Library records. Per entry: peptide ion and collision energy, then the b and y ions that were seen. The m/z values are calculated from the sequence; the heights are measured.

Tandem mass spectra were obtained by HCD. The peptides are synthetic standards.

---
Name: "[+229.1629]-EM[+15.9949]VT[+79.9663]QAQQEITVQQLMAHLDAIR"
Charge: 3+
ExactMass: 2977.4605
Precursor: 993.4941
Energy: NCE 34
mzs: [175.119, 288.203, 359.240, 362.709, 474.267, 506.248, 520.289, 584.319, 587.351, 605.317, 648.348, 697.882, 724.410, 748.406, 795.447, 804.948, 914.389, 926.488, 985.426, 1039.572, 1113.485, 1167.630, 1241.543, 1295.689, 1370.586, 1394.757, 1495.805, 1608.889]
intensities: [34, 8, 81, 9, 28, 16, 14, 11, 25, 44, 17, 11, 67, 18, 74, 10, 15, 99, 50, 100, 37, 73, 14, 92, 21, 42, 47, 24]
ion: ["y1", "y2", "y3", "y6^2+", "y4", "b2", "y9^2+", "y10^2+", "y5", "b3", "y11^2+", "y12^2+", "y6", "y13^2+", "y7", "y14^2+", "b5", "y8", "b6", "y9", "b7", "y10", "b8", "y11", "b9", "y12", "y13", "y14"]

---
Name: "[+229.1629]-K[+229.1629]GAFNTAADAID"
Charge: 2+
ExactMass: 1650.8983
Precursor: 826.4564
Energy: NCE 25
mzs: [247.129, 539.326, 574.845, 587.428, 610.364, 667.877, 703.396, 759.938, 862.555, 1148.683, 1219.720]
intensities: [3, 3, 9, 1, 15, 63, 100, 79, 1, 1, 1]
ion: ["y2", "b6^2+", "b7^2+", "b1", "b8^2+", "b9^2+", "b10^2+", "b11^2+", "b4", "b7", "b8"]

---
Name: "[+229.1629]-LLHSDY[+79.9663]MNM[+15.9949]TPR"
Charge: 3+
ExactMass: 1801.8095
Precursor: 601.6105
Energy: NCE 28
mzs: [175.119, 272.172, 297.202, 317.652, 340.718, 343.254, 373.219, 383.173, 398.232, 456.338, 504.688, 519.747, 520.255, 562.201, 585.267, 593.397, 605.717, 634.298, 642.288, 674.247, 680.429, 715.806, 730.789, 765.338, 766.330, 795.456, 1008.368, 1038.486, 1123.395, 1210.427]
intensities: [8, 43, 64, 3, 44, 8, 26, 4, 95, 49, 3, 100, 53, 2, 21, 60, 45, 30, 28, 3, 4, 12, 1, 15, 7, 2, 12, 1, 9, 6]
ion: ["y1", "y2", "b3^2+", "y5^2+", "b4^2+", "b1", "y3", "y6^2+", "b5^2+", "b2", "y7^2+", "b6^2+", "y4", "y8^2+", "b7^2+", "b3", "y9^2+", "y5", "b8^2+", "y10^2+", "b4", "b9^2+", "y11^2+", "y6", "b10^2+", "b5", "y7", "b6", "y8", "y9"]

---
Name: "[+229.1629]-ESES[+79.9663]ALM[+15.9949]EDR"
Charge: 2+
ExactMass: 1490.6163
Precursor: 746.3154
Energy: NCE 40
mzs: [175.119, 290.146, 359.213, 419.188, 446.245, 566.224, 575.287, 679.308, 750.345, 813.323, 926.407]
intensities: [100, 54, 38, 12, 16, 2, 20, 3, 3, 1, 3]
ion: ["y1", "y2", "b1", "y3", "b2", "y4", "b3", "y5", "y6", "b5", "b6"]

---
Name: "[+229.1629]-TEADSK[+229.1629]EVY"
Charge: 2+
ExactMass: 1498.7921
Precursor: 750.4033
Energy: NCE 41
mzs: [182.081, 331.218, 460.260, 531.298, 545.811, 610.332, 646.325, 659.866, 733.357, 767.450, 854.482, 969.509, 1040.546, 1169.589]
intensities: [6, 22, 44, 21, 13, 45, 100, 11, 24, 11, 39, 10, 12, 7]
ion: ["y1", "b1", "b2", "b3", "b6^2+", "b7^2+", "b4", "b8^2+", "b5", "y4", "y5", "y6", "y7", "y8"]

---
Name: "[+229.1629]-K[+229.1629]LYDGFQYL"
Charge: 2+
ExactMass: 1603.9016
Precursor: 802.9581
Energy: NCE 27
mzs: [132.102, 295.165, 423.224, 489.805, 518.316, 587.428, 591.850, 627.314, 655.879, 700.512, 737.411, 863.576, 978.602, 1182.692, 1310.751]
intensities: [1, 8, 3, 50, 2, 3, 12, 1, 100, 2, 77, 2, 5, 6, 4]
ion: ["y1", "y2", "y3", "b4^2+", "b5^2+", "b1", "b6^2+", "y5", "b7^2+", "b2", "b8^2+", "b3", "b4", "b6", "b7"]

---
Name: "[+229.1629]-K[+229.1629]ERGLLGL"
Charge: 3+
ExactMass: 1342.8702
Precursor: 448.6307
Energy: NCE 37
mzs: [132.102, 189.123, 294.218, 302.207, 358.739, 436.790, 465.300, 521.842, 578.384, 606.895, 628.414, 757.457]
intensities: [97, 100, 11, 9, 26, 20, 29, 57, 31, 40, 6, 9]
ion: ["y1", "y2", "b1^2+", "y3", "b2^2+", "b3^2+", "b4^2+", "b5^2+", "b6^2+", "b7^2+", "y6", "y7"]

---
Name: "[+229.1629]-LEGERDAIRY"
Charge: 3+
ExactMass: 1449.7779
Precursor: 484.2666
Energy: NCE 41
mzs: [182.081, 338.182, 343.254, 397.219, 407.735, 451.266, 465.248, 472.297, 490.251, 500.767, 522.303, 529.318, 554.773, 557.309, 637.330, 658.361, 1000.526]
intensities: [9, 11, 45, 8, 10, 14, 100, 49, 16, 47, 45, 48, 8, 25, 35, 29, 3]
ion: ["y1", "y2", "b1", "y6^2+", "b5^2+", "y3", "b6^2+", "b2", "y8^2+", "b7^2+", "y4", "b3", "y9^2+", "b8^2+", "y5", "b4", "b7"]

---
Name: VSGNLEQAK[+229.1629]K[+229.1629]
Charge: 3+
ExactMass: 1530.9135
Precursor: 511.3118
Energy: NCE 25
mzs: [187.108, 244.129, 358.172, 367.270, 376.276, 402.789, 466.818, 471.256, 531.340, 578.830, 587.882, 600.299, 644.903, 673.414, 716.930, 728.357]
intensities: [15, 1, 7, 18, 11, 27, 54, 7, 100, 2, 34, 2, 13, 65, 56, 1]
ion: ["b2", "b3", "b4", "y2^2+", "y1", "y3^2+", "y4^2+", "b5", "y5^2+", "b9^2+", "y6^2+", "b6", "y7^2+", "y8^2+", "y9^2+", "b7"]